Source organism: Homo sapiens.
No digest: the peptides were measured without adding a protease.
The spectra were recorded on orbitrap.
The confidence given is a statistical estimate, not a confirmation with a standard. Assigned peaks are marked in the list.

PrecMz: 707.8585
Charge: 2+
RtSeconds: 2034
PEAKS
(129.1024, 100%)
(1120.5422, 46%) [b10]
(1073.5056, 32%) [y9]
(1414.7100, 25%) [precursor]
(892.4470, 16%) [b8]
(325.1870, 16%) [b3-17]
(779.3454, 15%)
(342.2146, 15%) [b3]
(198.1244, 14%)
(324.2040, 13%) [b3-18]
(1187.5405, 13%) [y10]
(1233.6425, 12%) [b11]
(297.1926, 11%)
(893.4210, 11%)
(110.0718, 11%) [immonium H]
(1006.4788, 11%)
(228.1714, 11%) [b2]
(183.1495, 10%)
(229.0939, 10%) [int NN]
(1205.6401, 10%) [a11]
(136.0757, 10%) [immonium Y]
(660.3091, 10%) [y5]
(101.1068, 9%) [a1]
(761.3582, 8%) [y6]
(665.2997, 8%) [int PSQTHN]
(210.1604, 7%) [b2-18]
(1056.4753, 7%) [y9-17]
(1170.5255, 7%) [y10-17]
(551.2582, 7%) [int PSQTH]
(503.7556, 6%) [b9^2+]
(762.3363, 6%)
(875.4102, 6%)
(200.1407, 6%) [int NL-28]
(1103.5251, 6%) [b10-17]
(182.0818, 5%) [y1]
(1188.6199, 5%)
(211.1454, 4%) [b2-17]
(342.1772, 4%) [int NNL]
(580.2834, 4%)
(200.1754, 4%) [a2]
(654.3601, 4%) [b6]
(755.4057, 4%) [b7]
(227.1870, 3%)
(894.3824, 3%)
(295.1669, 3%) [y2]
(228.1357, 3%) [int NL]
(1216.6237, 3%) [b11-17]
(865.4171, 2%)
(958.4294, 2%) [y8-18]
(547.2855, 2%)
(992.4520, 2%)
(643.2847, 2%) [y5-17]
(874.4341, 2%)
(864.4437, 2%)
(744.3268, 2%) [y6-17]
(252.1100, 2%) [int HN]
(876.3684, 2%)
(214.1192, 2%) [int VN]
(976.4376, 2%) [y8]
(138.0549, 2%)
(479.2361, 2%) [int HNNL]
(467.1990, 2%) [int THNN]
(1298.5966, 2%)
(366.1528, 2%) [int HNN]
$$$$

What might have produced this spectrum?
1. KVNPSQTHNNLY 99%

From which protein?
Protein transport protein Sec23B (SEC23B, Q15437), residues 723 to 734.